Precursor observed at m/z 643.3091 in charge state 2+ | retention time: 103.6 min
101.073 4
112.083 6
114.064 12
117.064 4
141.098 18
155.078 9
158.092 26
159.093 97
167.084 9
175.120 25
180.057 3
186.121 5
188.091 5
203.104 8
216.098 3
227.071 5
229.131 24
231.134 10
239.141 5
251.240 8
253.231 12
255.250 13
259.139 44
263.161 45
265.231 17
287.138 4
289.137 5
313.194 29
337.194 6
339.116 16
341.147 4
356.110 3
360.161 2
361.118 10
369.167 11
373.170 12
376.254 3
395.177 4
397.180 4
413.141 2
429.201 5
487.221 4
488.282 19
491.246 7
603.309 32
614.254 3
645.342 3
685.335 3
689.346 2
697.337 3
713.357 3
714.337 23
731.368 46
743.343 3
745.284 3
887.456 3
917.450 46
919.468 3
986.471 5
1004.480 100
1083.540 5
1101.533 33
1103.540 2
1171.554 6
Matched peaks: 175.120 [y1], 488.282 [y4], 603.309 [y5], 731.368 [y6], 917.450 [y7], 1004.480 [y8], 1101.533 [y9], 158.092 [y1-NH3], 229.131 [y2-NH3], 713.357 [y6-H2O], 714.337 [y6-NH3], 986.471 [y8-H2O], 167.084 [b2-H2O], 429.201 [DELA internal], 614.254 [PSWQD internal], 159.093 [immonium W]
Matches:
- (ac)-AAPSWQDELAR - 0.99
Modified residues: acetylation on the N-terminus; Monoisotopic mass: 1284.6099 Da; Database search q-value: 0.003; From protein: Metadherin (Mtdh, A0A8C2QFL3); Measured neutral mass: 1284.604 Da; Residues the ladder does not order: A1-A2, E8-A10

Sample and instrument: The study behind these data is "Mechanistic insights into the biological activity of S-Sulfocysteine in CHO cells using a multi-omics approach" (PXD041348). In terms of species, the sample is from Cricetulus griseus. Experimental condition: run type: fraction series; strain: CHO-K1 GS; material: cells; extract: tryptic peptides, high pH reversed-phase fraction; fraction: fraction 1. Digest: trypsin. Instrument used: timsTOF Pro.